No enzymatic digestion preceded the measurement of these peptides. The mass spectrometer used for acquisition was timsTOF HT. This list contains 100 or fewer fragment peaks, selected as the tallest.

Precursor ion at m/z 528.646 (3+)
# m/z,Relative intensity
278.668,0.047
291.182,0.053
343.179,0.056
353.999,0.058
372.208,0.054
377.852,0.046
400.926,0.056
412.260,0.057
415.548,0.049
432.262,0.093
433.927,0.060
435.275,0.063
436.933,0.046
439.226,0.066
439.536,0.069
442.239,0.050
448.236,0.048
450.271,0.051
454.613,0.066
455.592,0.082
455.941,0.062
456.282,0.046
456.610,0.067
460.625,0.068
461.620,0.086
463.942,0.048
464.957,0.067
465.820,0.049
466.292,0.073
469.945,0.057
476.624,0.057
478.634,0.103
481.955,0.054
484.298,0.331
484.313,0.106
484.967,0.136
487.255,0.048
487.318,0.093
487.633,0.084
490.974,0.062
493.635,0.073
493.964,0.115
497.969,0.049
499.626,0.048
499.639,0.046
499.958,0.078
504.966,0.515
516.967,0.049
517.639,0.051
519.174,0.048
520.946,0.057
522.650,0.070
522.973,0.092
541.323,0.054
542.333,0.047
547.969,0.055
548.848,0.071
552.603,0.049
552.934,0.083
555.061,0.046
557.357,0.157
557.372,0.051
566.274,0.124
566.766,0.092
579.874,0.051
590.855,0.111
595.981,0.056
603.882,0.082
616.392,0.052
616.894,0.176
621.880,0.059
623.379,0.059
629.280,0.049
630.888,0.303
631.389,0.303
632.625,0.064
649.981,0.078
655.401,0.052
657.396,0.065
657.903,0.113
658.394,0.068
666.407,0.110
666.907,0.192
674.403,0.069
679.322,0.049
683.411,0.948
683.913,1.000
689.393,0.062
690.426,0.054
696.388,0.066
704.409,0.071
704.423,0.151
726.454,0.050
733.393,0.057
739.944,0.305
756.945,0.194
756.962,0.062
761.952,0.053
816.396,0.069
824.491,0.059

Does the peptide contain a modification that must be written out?
No.

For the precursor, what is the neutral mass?
A neutral mass of 1582.916 Da follows from (m/z − 1.00728) × 3.

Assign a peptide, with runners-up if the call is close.
AFGKVKEKLKTTFS, 99%

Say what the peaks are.
372.208 is b7-NH3²⁺, 432.262 is FGKV internal, 436.933 is y11³⁺, 455.941 is y12³⁺, 504.966 is y13³⁺, 522.650 is prec-H2O³⁺, 522.973 is prec-NH3³⁺, 541.323 is y9²⁺, 590.855 is y10²⁺, 631.389 is b6, 657.396 is b12-H2O²⁺, 657.903 is b12-NH3²⁺, 666.407 is b12²⁺, 674.403 is y12-H2O²⁺, 683.411 is y12²⁺, 683.913 is y12²⁺ 13C, 696.388 is y6, 739.944 is b13²⁺, 756.945 is y13²⁺, 824.491 is y7